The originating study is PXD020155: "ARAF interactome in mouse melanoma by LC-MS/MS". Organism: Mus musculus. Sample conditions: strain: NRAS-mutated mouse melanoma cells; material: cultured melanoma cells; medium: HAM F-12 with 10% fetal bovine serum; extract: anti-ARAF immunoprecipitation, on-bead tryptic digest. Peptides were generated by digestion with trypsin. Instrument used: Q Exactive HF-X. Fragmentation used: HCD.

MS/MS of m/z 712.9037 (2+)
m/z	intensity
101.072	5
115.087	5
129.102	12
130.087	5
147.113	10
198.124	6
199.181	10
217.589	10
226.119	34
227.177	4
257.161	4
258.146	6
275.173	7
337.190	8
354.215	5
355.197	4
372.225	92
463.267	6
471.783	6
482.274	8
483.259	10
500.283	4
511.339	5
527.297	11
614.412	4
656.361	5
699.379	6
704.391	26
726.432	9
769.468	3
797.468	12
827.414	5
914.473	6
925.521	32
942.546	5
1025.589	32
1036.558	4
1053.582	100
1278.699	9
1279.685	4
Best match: ILQRSQAQQPQK (99%)
PTMs: none | Chemical formula: C60H105N21O19 | Precursor mass error: +2.3 ppm | Explained intensity: 91% | Bonds covered: 9 of 11 | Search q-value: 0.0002 | Organism: Mus musculus | Order not fixed by the main ion series: Q3-R4, S5-Q6
Assignments:
147.113 y1
275.173 y2
372.225 y3
500.283 y4
699.379 y6
914.473 y8
656.361 y11 2+
227.177 b2
511.339 b4
726.432 b6
797.468 b7
925.521 b8
463.267 b8 2+
1053.582 b9
527.297 b9 2+
1278.699 b11
129.102 y1-H2O
130.087 y1-NH3
257.161 y2-H2O
258.146 y2-NH3
354.215 y3-H2O
355.197 y3-NH3
482.274 y4-H2O
483.259 y4-NH3
1036.558 b9-NH3
199.181 a2
769.468 a7
1025.589 a9
704.391 p-NH3 2+
198.124 int(QP-CO)
226.119 int(QP)
101.072 immonium Q